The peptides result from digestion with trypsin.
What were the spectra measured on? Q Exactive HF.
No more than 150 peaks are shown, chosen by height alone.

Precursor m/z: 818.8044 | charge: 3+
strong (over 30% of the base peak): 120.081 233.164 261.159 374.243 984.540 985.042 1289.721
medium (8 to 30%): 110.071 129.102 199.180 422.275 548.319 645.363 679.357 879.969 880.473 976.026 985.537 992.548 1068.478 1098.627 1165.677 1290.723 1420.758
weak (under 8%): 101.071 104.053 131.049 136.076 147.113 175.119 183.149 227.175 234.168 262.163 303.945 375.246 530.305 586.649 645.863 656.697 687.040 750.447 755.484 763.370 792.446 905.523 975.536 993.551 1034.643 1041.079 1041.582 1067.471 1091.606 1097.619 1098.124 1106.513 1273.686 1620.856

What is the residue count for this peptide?
It has 21 residues.

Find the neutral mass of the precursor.
The value is 2453.391 Da, the product of (m/z − 1.00728) and 3.

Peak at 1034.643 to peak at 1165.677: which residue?
With a residue mass of 131.040, methionine (M) matches the gap of 131.034.

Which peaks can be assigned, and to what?
101.07 [immonium Q], 104.05 [immonium M], 110.07 [immonium H], 120.08 [immonium F], 129.10 [y1-H2O], 147.11 [y1], 199.18 [int LI-CO], 227.18 [int LI], 233.16 [a2], 234.17 [a2 13C], 261.16 [b2], 262.16 [b2 13C], 374.24 [b3], 375.25 [b3 13C], 422.28 [y3], 548.32 [int PLHSL], 645.36 [y11++], 645.86 [y11++ 13C], 679.36 [int PLHSLM], 750.45 [y6], 976.03 [y17-NH3++], 984.54 [y17++], 985.04 [y17++ 13C], 985.54 [y17++ 13C2], 992.55 [y8], 993.55 [y8 13C], 1034.64 [b9], 1041.08 [y18++], 1041.58 [y18++ 13C], 1091.61 [y9], 1097.62 [y19++], 1098.12 [y19++ 13C], 1098.63 [y19++ 13C2], 1165.68 [b10], 1289.72 [y11], 1290.72 [y11 13C], 1420.76 [y12], 1620.86 [y14]

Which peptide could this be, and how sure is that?
  FLIIPLHSLMPTVNQTQVFKK (firm, 99%)

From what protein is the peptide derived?
ATP-dependent DNA/RNA helicase DHX36 (Dhx36, Q8VHK9), residues 512 to 532.

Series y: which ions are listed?
y1, y3, y6, y8, y9, y11, y12, y14, y17, y18 and y19.